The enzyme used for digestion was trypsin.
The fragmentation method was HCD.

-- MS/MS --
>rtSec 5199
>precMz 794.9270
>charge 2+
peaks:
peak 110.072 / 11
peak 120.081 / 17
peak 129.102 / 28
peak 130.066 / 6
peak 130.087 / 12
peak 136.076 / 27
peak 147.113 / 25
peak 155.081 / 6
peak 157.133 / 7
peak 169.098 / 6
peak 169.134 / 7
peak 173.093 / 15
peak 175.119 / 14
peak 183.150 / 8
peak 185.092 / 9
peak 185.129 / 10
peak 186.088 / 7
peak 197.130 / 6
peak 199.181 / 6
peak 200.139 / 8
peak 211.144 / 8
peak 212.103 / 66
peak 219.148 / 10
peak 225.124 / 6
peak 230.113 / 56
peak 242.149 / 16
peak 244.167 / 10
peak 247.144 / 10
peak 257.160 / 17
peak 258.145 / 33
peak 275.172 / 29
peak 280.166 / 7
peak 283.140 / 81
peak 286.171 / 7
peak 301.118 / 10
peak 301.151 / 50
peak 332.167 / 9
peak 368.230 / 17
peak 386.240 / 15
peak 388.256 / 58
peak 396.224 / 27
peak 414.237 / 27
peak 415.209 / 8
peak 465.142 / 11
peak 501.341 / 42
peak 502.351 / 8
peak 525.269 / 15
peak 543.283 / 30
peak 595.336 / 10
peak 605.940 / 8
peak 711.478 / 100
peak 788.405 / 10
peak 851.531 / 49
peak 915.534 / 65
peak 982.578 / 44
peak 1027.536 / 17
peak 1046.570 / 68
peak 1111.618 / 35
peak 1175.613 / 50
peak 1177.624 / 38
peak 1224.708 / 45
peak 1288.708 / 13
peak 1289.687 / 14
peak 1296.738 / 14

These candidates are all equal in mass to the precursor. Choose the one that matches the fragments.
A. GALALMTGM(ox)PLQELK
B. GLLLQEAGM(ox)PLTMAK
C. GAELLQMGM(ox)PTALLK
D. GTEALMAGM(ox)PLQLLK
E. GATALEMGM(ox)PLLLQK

Candidate E. Tally of matched b and y ions: 2 for A, 1 for B, 1 for C, 4 for D and 13 for E.

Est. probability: 99%
Matched peaks: y6 at 711.478, b4-H2O at 283.140, y9 at 1046.570, b3-H2O at 212.103, y8 at 915.534, y3 at 388.256, b3 at 230.113, y10 at 1175.613, b4 at 301.151, y8-CH4SO at 851.531, y11-CH4SO at 1224.708, y9-CH4SO at 982.578, y4 at 501.341, y10-CH4SO at 1111.618, y2-NH3 at 258.145, b6 at 543.283, y2 at 275.172, y1-H2O at 129.102, b5 at 414.237, b5-H2O at 396.224, y1 at 147.113, y2-H2O at 257.160, internal LQ at 242.149, b6-H2O at 525.269, a5 at 386.240, internal AT at 173.093, y11 at 1288.708, y1-NH3 at 130.087, internal AL at 185.129, internal PL at 211.144, internal PL-CO at 183.150, internal AL-CO at 157.133, internal AT-H2O at 155.081